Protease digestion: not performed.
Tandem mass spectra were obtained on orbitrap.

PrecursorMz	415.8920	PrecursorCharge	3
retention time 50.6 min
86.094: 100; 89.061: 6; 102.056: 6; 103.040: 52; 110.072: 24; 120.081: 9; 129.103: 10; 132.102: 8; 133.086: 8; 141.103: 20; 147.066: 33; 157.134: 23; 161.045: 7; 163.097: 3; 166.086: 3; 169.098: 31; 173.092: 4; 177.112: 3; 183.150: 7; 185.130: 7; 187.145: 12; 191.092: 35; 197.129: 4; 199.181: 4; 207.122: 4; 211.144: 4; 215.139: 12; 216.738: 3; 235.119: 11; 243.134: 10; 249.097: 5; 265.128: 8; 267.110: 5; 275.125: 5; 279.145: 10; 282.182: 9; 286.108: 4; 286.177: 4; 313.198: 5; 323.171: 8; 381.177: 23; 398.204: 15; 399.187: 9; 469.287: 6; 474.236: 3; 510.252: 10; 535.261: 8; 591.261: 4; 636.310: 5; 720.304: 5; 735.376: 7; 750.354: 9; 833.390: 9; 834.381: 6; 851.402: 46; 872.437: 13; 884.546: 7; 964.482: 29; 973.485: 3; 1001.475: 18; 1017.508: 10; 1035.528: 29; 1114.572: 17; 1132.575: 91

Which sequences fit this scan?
{"LPALTNTHHEL": "very high, 99%"}

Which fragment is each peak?
1132.58 is y10+; 851.40 is y7+; 169.10 is internal PA; 964.48 is y8+; 1035.53 is y9+; 110.07 is immonium H; 157.13 is internal AL-CO; 141.10 is internal PA-CO; 1114.57 is b10+; 398.20 is y3+; 187.15 is internal LT-CO; 215.14 is internal LT; 1017.51 is y9-H2O+; 243.13 is y2-H2O+; 750.35 is y6+; 833.39 is y7-H2O+; 282.18 is b3+; 132.10 is y1+; 535.26 is y4+; 183.15 is a2+; 185.13 is internal AL; 102.06 is immonium E; 834.38 is y7-NH3+; 636.31 is y5+; 275.13 is internal HH; 267.11 is internal HE; 249.10 is internal HE-H2O; 286.18 is internal ALT; 197.13 is internal LT-H2O; 211.14 is b2+; 474.24 is y8-NH3++